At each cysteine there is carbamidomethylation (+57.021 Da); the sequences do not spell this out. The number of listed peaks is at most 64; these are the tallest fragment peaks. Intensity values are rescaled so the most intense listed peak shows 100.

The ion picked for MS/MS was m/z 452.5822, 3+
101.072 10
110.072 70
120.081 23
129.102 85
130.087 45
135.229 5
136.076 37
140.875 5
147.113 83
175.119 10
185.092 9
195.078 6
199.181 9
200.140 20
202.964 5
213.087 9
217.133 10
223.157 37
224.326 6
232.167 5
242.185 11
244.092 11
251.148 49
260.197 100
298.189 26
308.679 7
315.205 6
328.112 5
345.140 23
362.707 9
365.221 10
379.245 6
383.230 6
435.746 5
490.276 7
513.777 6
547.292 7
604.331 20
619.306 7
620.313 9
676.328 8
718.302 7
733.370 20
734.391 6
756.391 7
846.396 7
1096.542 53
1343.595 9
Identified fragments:
147.11 → y1 +K
260.20 → y2 +I
604.33 → y5 +TQD
733.37 → y6 +E
251.15 → b2 +HL
379.25 → b3 +K
1096.54 → b9
129.10 → y1-H2O
130.09 → y1-NH3
242.19 → y2-H2O
223.16 → a2
244.09 → int QD
345.14 → int TQD
718.30 → int PFETQD
101.07 → immonium Q
110.07 → immonium H
120.08 → immonium F
ID: HLKPFETQDIK (very strong, 99%)
Chemical formula: C62H98N16O18 | Calculated mass: 1354.7245 Da | Precursor mass error: +0.2 ppm | Bond coverage: 6 of 10 | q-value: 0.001 | Source protein: 2-oxoglutarate reductase (BJF96_g5875, A0A2J8F126) | Protein positions: 51-61

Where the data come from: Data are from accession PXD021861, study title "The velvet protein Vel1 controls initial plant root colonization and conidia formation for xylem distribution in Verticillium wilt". The sample was obtained from Verticillium dahliae JR2. Recorded for this sample: strain: JR2; material: mycelium; medium: potato dextrose medium; time: 72 h growth; extract: GFP-Trap affinity pull-down. Cleaved with trypsin. MS used: Q Exactive HF. These are deconvoluted peaks, so an ion of higher charge, the precursor included, can appear at its 1+ m/z.